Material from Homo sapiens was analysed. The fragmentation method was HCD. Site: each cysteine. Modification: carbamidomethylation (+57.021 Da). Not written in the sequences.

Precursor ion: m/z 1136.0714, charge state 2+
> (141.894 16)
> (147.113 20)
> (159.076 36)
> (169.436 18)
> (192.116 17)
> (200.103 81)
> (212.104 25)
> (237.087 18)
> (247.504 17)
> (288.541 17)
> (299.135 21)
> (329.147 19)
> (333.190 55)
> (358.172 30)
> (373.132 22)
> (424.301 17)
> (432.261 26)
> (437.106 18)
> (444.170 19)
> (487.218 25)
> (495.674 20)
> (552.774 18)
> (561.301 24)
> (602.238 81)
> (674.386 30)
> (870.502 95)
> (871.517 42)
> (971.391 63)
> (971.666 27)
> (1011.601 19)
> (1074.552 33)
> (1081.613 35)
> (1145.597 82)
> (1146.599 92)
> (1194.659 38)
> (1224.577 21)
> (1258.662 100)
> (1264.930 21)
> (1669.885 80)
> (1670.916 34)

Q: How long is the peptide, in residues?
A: Its length is 21 residues.

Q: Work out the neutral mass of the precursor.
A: First m/z − 1.00728, then × 2: 2270.128 Da.

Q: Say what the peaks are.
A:
147.113	y1
333.190	y2
432.261	y3
561.301	y4
674.386	y5
870.502	y7
1074.552	y9
1145.597	y10
1258.662	y11
1669.885	y15
159.076	b2
358.172	b4
487.218	b5
602.238	b6
212.104	b3-H2O
200.103	int AQ
299.135	int PNS
329.147	int AQE
373.132	int QED
444.170	int AQED
1146.599	y10 13C

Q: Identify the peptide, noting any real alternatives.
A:
* SAAQEDPNSIIAGM(+15.99)PVLEVWK 99%

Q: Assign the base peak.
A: m/z 1258.662 represents y11, namely the last 11 residues (IAGMPVLEVWK), charge 1+.

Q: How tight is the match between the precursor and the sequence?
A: m/z calculated: 1136.0699. Resulting error: +1.3 ppm.

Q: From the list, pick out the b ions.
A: b2, b4, b5 and b6.

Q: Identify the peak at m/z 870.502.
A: m/z 870.502 represents y7, namely the last 7 residues (PVLEVWK), charge 1+.